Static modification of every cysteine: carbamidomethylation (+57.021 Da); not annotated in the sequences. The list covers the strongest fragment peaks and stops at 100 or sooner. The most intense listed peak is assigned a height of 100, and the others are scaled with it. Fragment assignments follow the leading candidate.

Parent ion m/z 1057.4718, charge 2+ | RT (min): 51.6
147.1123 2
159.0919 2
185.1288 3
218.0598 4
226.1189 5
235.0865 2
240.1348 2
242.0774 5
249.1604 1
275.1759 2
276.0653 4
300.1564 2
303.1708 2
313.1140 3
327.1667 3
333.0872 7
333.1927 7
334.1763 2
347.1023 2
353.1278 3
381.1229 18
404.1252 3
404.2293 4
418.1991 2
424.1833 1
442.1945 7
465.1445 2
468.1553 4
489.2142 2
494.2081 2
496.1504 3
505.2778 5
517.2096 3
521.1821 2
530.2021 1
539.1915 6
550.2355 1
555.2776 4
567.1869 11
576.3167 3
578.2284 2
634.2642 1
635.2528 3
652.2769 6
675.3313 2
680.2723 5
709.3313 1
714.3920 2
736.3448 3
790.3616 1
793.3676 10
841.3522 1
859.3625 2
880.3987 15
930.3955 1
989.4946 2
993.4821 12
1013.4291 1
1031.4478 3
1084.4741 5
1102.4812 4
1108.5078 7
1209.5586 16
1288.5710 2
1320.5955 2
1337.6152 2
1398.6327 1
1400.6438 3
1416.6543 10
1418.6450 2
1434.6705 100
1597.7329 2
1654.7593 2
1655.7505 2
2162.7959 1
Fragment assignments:
1434.6705: y13
381.1229: int(CGY)
1209.5586: y11
880.3987: y8
993.4821: y9
793.3676: y7
1416.6543: y13-H2O
333.0872: int(DCG)
442.1945: int(PQTD)
1108.5078: y10
333.1927: y2
652.2769: a6
226.1189: int(PQ)
505.2778: y4
680.2723: b6
218.0598: int(CG)
404.2293: y3
276.0653: int(DC)
555.2776: int(PQTDL)
576.3167: y5
517.2096: b5
496.1504: int(DCGY)
736.3448: y6
404.1252: int(ADCG)
185.1288: b2
327.1667: int(PQT)
300.1564: b3
1320.5955: y12-NH3
1597.7329: y14
1655.7505: y15+i
1337.6152: y12
489.2142: a5
347.1023: int(ADC)
159.0919: W immonium
1654.7593: y15
147.1123: y1
790.3616: y14-H2O²⁺
709.3313: y13-NH3²⁺
Proposed sequence: IADCGYPQTDLSGCATAWK
Match confidence: 99%
Modified residues: only the fixed ones
Chemical formula: C90H136N24O31S2
Monoisotopic mass: 2112.9245 Da
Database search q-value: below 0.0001
Stretches of unproven order: I1-A2

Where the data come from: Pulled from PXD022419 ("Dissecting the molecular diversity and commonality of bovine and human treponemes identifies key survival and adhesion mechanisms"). Proteolysis was carried out with trypsin. The spectra were recorded on Q Exactive.